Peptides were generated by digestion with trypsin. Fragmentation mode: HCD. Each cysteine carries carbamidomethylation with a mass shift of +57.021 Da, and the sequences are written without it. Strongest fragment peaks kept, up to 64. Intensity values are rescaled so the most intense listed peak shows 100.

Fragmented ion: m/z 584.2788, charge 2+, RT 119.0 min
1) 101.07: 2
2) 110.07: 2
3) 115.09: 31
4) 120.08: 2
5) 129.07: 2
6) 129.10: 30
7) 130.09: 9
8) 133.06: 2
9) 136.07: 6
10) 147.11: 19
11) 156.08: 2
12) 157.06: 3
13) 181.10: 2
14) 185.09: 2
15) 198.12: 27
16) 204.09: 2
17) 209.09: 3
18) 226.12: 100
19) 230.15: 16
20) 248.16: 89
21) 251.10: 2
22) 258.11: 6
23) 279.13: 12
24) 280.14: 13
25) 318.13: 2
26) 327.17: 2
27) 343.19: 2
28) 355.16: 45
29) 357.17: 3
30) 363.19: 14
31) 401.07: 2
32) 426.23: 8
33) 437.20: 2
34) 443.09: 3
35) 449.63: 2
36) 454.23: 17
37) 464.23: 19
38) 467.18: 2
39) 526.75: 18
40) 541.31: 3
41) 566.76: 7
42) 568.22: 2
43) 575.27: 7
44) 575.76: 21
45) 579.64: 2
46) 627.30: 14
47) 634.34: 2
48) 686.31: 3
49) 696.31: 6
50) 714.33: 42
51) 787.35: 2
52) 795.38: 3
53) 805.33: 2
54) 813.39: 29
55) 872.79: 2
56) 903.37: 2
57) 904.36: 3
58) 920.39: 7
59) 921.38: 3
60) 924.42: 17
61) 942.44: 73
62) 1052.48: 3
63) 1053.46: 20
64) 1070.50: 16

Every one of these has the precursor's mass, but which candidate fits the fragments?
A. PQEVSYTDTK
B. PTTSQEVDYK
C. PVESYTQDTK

A = PQEVSYTDTK.

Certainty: secure
Peaks accounted for:
101.07 Imm-Q
129.10 y1-H2O
130.09 y1-NH3
136.07 Imm-Y
147.11 y1
198.12 a2
209.09 b2-NH3
226.12 b2
230.15 y2-H2O
248.16 y2
251.10 int. SY
258.11 int. QE
318.13 int. TDT
327.17 a3
355.16 b3
357.17 int. QEV
363.19 y3
426.23 a4
437.20 b4-NH3
454.23 b4
464.23 y4
467.18 int. SYTD
526.75 y9-H2O²⁺
575.27 prec-H2O²⁺
575.76 prec-NH3²⁺
627.30 y5
686.31 b6-H2O
696.31 y6-H2O
714.33 y6
795.38 y7-H2O
813.39 y7
903.37 b8-NH3
920.39 b8
924.42 y8-H2O
942.44 y8
1052.48 y9-H2O
1053.46 y9-NH3
1070.50 y9